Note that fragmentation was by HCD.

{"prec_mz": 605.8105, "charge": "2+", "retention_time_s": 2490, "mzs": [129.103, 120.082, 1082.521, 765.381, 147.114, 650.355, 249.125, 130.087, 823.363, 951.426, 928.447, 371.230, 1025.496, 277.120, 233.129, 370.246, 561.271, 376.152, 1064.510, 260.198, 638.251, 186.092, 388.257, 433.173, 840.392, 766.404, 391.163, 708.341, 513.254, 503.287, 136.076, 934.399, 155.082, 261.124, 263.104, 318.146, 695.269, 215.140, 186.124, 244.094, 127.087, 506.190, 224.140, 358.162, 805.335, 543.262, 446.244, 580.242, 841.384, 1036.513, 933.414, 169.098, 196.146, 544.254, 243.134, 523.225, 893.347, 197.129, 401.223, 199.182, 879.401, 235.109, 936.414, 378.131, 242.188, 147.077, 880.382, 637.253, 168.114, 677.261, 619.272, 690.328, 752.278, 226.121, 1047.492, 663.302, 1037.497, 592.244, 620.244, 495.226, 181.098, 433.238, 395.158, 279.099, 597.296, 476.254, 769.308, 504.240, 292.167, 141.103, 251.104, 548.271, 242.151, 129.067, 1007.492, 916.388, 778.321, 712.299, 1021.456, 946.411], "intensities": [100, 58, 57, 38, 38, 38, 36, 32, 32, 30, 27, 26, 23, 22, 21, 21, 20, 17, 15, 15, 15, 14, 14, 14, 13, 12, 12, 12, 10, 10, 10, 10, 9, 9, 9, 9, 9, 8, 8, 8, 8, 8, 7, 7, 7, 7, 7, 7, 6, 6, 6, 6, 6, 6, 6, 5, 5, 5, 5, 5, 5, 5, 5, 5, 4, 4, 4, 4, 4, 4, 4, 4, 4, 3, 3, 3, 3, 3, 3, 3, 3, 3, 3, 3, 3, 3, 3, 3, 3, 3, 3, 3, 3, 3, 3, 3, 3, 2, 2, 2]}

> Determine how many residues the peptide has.
Residues: 10.

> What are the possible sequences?
KGPYDFDQIK (secure, 99%)

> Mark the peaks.
120.082 = Imm-F | 127.087 = internal GP-CO | 129.103 = y1-H2O | 130.087 = y1-NH3 | 136.076 = Imm-Y | 147.114 = y1 | 155.082 = internal GP | 168.114 = b2-H2O | 169.098 = b2-NH3 | 186.124 = b2 | 233.129 = internal PY-CO | 235.109 = internal DF-CO | 242.151 = internal QI | 242.188 = y2-H2O | 244.094 = internal DQ | 251.104 = internal YD-CO | 260.198 = y2 | 261.124 = internal PY | 263.104 = internal DF | 279.099 = internal YD | 318.146 = internal GPY | 370.246 = y3-H2O | 371.230 = y3-NH3 | 376.152 = internal PYD | 378.131 = internal DFD | 388.257 = y3 | 391.163 = internal FDQ | 433.173 = internal GPYD | 446.244 = b4 | 503.287 = y4 | 506.190 = internal DFDQ | 513.254 = y8 2+ | 523.225 = internal PYDF | 543.262 = b5-H2O | 561.271 = b5 | 597.296 = p-NH3 2+ | 638.251 = internal PYDFD | 650.355 = y5 | 690.328 = b6-H2O | 708.341 = b6 | 765.381 = y6 | 823.363 = b7 | 928.447 = y7 | 933.414 = b8-H2O | 934.399 = b8-NH3 | 951.426 = b8 | 1007.492 = y8-H2O | 1025.496 = y8 | 1036.513 = a9 | 1047.492 = b9-NH3 | 1064.510 = b9 | 1082.521 = y9

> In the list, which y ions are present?
y1, y2, y3, y4, y5, y6, y7, y8 and y9.

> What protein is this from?
WD repeat-containing protein 44 (WDR44, Q5JSH3), residues 492 to 501.

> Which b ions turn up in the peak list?
b2, b4, b5, b6, b7, b8 and b9.